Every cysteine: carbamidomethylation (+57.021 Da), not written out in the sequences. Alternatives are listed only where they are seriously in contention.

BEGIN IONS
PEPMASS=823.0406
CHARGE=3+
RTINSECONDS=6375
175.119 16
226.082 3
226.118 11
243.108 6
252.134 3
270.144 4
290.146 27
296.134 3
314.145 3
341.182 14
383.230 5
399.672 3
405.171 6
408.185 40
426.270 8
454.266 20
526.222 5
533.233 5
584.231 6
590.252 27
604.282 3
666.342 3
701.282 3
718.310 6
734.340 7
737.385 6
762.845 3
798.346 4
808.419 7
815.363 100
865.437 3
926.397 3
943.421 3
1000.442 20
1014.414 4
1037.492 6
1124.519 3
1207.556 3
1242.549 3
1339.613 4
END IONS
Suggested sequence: LPTAAPDAAGGDSTNQGQPQGGADDR (prob. 0.99)
Modifications: none | Bonds covered: 19 of 25 | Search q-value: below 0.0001 | Source protein: vesicle-fusing ATPase (TRIADDRAFT_58897, B3S3Z3) | Location: 792-817 | Neutral mass: 2466.100 Da
Ion assignments: {"175.119": "y1", "226.118": "internal QP", "243.108": "internal NQ", "252.134": "internal PTA-H2O", "270.144": "internal PTA", "290.146": "y2", "314.145": "internal QGQ", "341.182": "internal PTAA", "383.230": "b4", "399.672": "y8-NH3++", "405.171": "y3", "408.185": "y8++", "426.270": "a5", "454.266": "b5", "526.222": "internal PQGGAD", "533.233": "y5", "590.252": "y6", "666.342": "b7", "701.282": "y7-NH3", "718.310": "y7", "737.385": "b8", "808.419": "b9", "815.363": "y8", "865.437": "b10", "926.397": "y9-NH3", "943.421": "y9", "1000.442": "y10", "1037.492": "b12", "1124.519": "b13", "1207.556": "b14-H2O", "1242.549": "y12", "1339.613": "b15"}

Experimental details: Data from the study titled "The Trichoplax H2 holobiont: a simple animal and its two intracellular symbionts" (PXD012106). Taxon: Trichoplax sp. H2. FASP digestion of pooled Trichoplax (10 or 30 animals), 0.8-3 ug peptide, nanoLC 75 cm C18 column with 460 min gradient, Q Exactive Plus. Experimental condition: material: whole animals. Protein digestion was performed with trypsin. These are HCD spectra.